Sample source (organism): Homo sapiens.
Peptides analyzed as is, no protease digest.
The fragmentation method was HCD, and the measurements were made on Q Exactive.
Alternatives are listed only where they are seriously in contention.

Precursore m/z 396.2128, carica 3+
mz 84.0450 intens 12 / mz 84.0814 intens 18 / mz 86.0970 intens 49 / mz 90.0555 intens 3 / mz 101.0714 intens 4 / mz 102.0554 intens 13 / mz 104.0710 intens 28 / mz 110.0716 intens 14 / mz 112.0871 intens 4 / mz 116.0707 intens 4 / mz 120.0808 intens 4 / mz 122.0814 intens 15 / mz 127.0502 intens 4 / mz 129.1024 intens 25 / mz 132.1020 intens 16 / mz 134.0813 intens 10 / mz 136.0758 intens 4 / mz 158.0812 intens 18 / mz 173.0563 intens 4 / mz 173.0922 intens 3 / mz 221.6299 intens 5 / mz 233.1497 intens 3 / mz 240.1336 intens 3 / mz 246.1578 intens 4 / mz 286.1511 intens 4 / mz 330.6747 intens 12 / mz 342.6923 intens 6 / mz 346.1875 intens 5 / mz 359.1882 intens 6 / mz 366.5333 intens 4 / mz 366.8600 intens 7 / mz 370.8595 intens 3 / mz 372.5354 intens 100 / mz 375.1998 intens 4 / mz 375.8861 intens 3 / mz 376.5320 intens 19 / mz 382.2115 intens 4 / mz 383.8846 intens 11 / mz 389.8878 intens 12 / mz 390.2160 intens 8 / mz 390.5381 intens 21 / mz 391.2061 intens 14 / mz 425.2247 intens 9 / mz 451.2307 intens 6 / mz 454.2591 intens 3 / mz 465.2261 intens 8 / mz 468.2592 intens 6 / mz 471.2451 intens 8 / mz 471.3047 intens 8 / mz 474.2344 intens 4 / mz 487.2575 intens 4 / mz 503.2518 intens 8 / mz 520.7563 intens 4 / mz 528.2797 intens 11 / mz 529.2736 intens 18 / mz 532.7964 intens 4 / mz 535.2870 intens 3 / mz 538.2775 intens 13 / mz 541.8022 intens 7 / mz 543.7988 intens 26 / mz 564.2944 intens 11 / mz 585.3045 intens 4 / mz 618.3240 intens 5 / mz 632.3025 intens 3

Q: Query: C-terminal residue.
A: That is alanine (A).

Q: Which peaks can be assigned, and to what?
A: 90.0555 (y(1) +A); 246.1578 (y(2) +R); 375.1998 (y(3) +E); 503.2518 (y(4) +Q); 632.3025 (y(5) +E); 286.1511 (b(2) +RE); 221.6299 (b(3)++ +R); 342.6923 (b(5)++ +LE); 471.2451 (b(7)++ +QE); 425.2247 (b(3)-NH3); 390.2160 (precursor-H2O+++); 390.5381 (precursor-NH3+++); 84.0450 (Imm-E-H2O); 86.0970 (Imm-L/I); 101.0714 (Imm-Q); 102.0554 (Imm-E); 112.0871 (Imm-R-NH3)

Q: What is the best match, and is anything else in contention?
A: RERLEQERA
Match confidence: almost certain, 99%

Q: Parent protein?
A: Rho guanine nucleotide exchange factor 18 (ARHGEF18, Q6ZSZ5), residues 1099 to 1107.

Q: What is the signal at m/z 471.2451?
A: The annotation at m/z 471.2451 is b(7)++, which stands for the first 7 residues (RERLEQE), charge 2+.